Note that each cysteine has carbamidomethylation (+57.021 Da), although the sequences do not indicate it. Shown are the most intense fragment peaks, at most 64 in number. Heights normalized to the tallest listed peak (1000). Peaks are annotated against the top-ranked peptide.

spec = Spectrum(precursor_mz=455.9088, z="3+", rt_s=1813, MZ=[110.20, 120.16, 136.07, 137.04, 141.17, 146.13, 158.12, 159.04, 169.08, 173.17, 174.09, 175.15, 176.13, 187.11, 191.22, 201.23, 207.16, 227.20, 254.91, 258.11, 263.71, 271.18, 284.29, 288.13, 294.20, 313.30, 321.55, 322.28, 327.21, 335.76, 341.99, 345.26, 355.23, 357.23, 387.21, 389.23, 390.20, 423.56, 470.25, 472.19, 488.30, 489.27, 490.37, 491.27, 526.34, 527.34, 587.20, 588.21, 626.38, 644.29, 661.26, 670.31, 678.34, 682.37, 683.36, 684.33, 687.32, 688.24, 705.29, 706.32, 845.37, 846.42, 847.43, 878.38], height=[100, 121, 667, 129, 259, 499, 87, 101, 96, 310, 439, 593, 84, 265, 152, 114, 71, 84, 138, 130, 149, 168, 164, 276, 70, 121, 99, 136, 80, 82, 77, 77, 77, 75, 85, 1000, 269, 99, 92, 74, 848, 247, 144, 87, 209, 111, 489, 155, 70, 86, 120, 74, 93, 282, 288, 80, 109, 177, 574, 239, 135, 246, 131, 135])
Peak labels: 173.17 -> a2, 175.15 -> y1, 271.18 -> y2-NH3, 288.13 -> y2, 294.20 -> b5++, 335.76 -> b6-H2O++, 357.23 -> b3, 389.23 -> y3, 470.25 -> y4-H2O, 472.19 -> b4, 488.30 -> y4, 587.20 -> b5, 588.21 -> b5 13C, 670.31 -> b6-H2O, 678.34 -> y5, 688.24 -> b6, 878.38 -> b7
Potential peptides:
1. SLRDDTW(+3.99)VTLR [90%]
PTMs: oxidation to kynurenine on W7
Formula: C58H96N18O20
Intensity explained: 37%
Backbone bonds with an ion: 8 of 10

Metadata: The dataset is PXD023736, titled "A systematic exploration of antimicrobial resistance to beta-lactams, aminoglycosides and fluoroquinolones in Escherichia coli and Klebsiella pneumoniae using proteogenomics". organism=Escherichia coli. Overnight Mueller-Hinton II broth cultures pelleted; lysis in deoxycholate buffer with heat and sonication, reduction, alkylation, acetone precipitation, trypsin digestion; nano-LC C18 90-min gradient, Orbitrap Fusion Lumos DDA, HCD with ion trap MS/MS. Proteins were cut into peptides with trypsin. The instrument in this experiment was Orbitrap Fusion Lumos; ions were fragmented by HCD. Fragment tolerance: 0.5 m/z.